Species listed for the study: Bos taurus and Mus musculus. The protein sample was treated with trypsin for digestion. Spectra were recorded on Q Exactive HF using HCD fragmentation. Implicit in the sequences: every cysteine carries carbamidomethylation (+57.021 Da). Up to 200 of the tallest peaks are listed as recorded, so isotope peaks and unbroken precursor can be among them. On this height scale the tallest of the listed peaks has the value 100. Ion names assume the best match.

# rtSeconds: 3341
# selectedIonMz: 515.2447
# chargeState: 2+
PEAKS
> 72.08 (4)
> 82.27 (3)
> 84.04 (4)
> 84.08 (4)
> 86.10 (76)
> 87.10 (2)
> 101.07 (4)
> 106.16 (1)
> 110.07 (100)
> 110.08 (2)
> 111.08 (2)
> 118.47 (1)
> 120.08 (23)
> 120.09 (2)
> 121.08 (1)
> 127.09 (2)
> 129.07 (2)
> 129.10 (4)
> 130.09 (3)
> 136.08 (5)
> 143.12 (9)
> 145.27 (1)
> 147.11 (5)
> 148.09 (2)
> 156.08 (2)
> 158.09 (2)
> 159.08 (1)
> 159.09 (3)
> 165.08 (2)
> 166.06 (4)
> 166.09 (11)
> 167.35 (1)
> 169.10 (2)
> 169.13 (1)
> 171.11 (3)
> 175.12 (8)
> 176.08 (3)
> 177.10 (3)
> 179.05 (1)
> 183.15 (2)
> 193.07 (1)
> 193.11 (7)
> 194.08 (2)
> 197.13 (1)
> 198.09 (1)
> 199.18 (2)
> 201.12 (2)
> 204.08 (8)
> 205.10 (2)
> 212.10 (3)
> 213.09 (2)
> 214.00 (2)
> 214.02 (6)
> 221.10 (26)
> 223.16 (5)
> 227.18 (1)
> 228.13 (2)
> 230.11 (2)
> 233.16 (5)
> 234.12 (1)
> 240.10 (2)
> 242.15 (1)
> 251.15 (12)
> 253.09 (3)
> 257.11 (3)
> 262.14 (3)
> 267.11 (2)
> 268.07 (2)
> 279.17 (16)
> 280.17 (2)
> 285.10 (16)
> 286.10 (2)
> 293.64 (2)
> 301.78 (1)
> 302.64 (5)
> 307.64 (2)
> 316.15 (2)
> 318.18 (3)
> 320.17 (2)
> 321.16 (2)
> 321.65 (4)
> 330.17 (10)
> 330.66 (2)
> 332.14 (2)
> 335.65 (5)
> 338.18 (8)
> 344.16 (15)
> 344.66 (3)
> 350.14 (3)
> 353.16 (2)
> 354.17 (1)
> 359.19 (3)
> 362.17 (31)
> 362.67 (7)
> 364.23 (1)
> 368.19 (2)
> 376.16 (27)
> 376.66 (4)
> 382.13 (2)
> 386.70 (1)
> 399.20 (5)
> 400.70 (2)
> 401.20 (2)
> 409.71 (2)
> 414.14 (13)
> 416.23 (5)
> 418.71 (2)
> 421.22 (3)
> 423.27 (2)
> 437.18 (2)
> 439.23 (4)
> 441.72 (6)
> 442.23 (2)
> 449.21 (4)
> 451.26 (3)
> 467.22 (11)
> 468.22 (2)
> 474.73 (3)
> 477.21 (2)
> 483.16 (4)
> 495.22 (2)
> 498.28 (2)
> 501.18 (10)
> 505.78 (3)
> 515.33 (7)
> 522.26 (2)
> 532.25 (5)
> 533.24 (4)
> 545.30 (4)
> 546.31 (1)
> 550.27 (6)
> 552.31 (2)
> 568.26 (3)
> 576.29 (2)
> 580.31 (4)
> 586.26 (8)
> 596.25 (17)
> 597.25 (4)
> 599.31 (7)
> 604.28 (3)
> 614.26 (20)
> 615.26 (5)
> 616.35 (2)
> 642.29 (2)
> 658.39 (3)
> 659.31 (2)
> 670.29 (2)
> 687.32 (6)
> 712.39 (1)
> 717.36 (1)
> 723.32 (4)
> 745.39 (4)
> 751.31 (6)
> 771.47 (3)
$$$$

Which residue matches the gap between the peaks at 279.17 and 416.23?
Gap 137.06: histidine (H), residue mass 137.06.

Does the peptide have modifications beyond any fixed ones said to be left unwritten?
Yes. To be listed: oxidation on M1.

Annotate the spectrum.
84.04 is Imm-E-H2O, 86.10 is Imm-L/I, 87.10 is Imm-L/I 13C, 110.07 is Imm-H, 111.08 is Imm-H 13C, 120.08 is Imm-F, 121.08 is Imm-F 13C, 166.09 is y1, 201.12 is internal-SL, 221.10 is b2-CH4SO, 223.16 is internal-LH-CO, 251.15 is internal-LH, 257.11 is a2, 267.11 is internal-HE, 279.17 is y2, 280.17 is y2 13C, 285.10 is b2, 286.10 is b2 13C, 307.64 is b5++, 320.17 is internal-SLH-H2O, 330.17 is internal-ESL, 338.18 is internal-SLH, 350.14 is b3-CH4SO, 376.16 is b6++, 376.66 is b6++ 13C, 414.14 is b3, 416.23 is y3, 437.18 is b4-CH4SO, 441.72 is y7++, 442.23 is y7++ 13C, 451.26 is internal-SLHL, 467.22 is internal-HESL, 468.22 is internal-HESL 13C, 483.16 is b4-H2O, 501.18 is b4, 550.27 is b5-CH4SO, 586.26 is a5, 596.25 is b5-H2O, 597.25 is b5-H2O 13C, 614.26 is b5, 615.26 is b5 13C, 616.35 is y5, 723.32 is a6, 745.39 is y6, 751.31 is b6

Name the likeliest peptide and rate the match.
M(ox)HESLHLF
Estimated confidence: 0.98

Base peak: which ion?
That peak, m/z 110.07, is Imm-H: the immonium ion of histidine.

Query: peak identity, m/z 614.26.
The peak at m/z 614.26 is b5: the first 5 residues (MHESL), charge 1+.

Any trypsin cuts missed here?
Zero missed sites.